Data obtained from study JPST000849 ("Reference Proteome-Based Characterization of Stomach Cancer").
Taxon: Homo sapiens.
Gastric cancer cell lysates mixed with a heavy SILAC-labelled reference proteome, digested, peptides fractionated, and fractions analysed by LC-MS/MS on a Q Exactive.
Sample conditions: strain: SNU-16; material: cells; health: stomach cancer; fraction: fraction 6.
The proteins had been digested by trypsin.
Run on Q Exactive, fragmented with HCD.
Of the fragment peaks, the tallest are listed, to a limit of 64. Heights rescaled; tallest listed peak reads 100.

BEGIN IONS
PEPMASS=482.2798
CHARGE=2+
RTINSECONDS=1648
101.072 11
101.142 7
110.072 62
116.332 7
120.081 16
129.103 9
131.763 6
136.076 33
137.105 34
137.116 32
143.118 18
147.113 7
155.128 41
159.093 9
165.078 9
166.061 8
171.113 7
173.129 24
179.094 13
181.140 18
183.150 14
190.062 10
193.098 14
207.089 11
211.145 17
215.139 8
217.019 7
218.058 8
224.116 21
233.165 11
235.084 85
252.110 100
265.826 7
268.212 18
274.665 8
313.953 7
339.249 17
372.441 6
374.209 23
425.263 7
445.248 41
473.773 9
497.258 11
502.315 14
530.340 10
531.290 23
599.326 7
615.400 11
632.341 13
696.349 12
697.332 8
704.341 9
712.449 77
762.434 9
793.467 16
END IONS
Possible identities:
#1 NHPLYALK(+8) [almost certain]
Elemental formula: C39[13C]6H70N10[15N]2O11
Mass error: +2.2 ppm
Bonds covered: 7 of 7
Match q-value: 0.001
Organism: Homo sapiens
Measured neutral mass: 962.545 Da
Fragment annotation: 155.128: y1 +K(+8); 268.212: y2 +L; 339.249: y3 +A; 502.315: y4 +Y; 615.400: y5 +L; 712.449: y6 +P; 425.263: y7++ +H; 252.110: b2 +NH; 696.349: b6; 137.116: y1-H2O; 235.084: b2-NH3; 224.116: a2; 473.773: precursor-NH3++; 183.150: internal-PL-CO; 211.145: internal-PL; 374.209: internal-PLY; 445.248: internal-PLYA; 110.072: Imm-H; 136.076: Imm-Y